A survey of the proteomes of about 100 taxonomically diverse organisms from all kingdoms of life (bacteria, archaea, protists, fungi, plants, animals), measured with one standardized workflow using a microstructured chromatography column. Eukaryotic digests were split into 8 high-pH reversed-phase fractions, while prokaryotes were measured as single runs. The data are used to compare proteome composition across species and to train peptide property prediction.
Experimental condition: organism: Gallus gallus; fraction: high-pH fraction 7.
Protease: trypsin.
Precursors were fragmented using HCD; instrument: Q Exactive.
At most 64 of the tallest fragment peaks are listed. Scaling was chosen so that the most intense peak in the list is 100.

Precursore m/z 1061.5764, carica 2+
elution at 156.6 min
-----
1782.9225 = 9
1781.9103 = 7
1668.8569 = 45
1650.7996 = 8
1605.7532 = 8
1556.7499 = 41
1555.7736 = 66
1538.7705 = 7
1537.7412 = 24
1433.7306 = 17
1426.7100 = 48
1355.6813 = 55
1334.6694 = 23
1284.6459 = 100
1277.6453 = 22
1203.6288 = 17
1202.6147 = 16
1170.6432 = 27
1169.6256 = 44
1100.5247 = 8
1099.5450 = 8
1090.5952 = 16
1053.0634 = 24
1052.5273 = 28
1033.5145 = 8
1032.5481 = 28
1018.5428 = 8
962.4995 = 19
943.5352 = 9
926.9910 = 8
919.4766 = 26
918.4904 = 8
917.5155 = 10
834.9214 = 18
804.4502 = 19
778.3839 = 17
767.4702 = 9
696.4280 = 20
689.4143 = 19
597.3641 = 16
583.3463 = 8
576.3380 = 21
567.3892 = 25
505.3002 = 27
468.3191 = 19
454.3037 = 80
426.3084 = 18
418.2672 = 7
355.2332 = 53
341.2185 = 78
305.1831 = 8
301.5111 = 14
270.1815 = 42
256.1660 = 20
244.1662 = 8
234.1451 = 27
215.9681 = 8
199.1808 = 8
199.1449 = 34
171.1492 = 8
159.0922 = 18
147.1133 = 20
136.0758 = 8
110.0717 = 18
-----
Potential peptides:
- VVAALIEAAN[Deamidated]HIDDIAGTLSK: 99%
Modified residues: deamidation on N10
Chemical formula: C93H156N24O32
Error: +3.1 ppm
Share of listed intensity explained: 74%
Backbone bonds with an ion: 17 of 20
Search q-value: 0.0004
Neutral mass: 2121.138 Da
Marked peaks: 110.0717 (H immonium) | 147.1133 (y1) | 171.1492 (a2) | 199.1449 (b2) | 234.1451 (y2) | 256.1660 (internal-AAL) | 270.1815 (b3) | 341.2185 (b4) | 355.2332 (internal-VAAL) | 426.3084 (a5) | 454.3037 (b5) | 505.3002 (y5) | 567.3892 (b6) | 576.3380 (y6) | 689.4143 (y7) | 696.4280 (b7) | 767.4702 (b8) | 778.3839 (y15^2+) | 804.4502 (y8) | 834.9214 (y16^2+) | 919.4766 (y9) | 926.9910 (y18^2+) | 962.4995 (y19^2+) | 1032.5481 (y10) | 1053.0634 (p-NH3^2+) | 1090.5952 (b11) | 1169.6256 (y11) | 1284.6459 (y12) | 1355.6813 (y13) | 1426.7100 (y14) | 1433.7306 (b14) | 1537.7412 (y15-H2O) | 1555.7736 (y15) | 1668.8569 (y16) | 1781.9103 (y17) | 1782.9225 (y17 isotope)